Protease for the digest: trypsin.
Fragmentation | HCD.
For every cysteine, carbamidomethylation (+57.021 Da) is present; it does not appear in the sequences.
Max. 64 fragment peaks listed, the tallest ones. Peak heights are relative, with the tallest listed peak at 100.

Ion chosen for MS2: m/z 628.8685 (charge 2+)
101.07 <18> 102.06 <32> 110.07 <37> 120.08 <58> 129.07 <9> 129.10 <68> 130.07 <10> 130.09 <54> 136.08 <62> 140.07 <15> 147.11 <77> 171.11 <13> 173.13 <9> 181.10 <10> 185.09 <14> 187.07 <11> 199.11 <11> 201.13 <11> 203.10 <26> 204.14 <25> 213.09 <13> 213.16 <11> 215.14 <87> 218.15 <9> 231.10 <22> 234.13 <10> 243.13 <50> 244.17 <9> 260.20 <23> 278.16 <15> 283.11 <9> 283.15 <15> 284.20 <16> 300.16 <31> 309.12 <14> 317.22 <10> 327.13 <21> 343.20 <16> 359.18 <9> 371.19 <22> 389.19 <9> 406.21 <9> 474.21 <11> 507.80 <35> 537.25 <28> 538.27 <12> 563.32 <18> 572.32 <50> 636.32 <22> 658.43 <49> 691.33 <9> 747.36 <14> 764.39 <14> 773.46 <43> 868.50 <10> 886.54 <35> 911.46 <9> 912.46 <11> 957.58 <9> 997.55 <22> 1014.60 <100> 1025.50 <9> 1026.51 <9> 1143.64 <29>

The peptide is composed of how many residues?
Length: 11 residues.

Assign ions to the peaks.
101.07,internal GA-CO
102.06,immonium E
129.07,internal GA
129.10,y1-H2O+
130.09,y1-NH3+
147.11,y1+
187.07,internal EG
215.14,a2+
243.13,b2+
260.20,y2+
300.16,b3+
343.20,a4+
371.19,b4+
507.80,y9++
563.32,y10-H2O++
572.32,y10++
658.43,y5+
773.46,y6+
868.50,b8+
886.54,y7+
957.58,y8+
1014.60,y9+
1143.64,y10+

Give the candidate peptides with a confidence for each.
IEGAIDIREIK (high)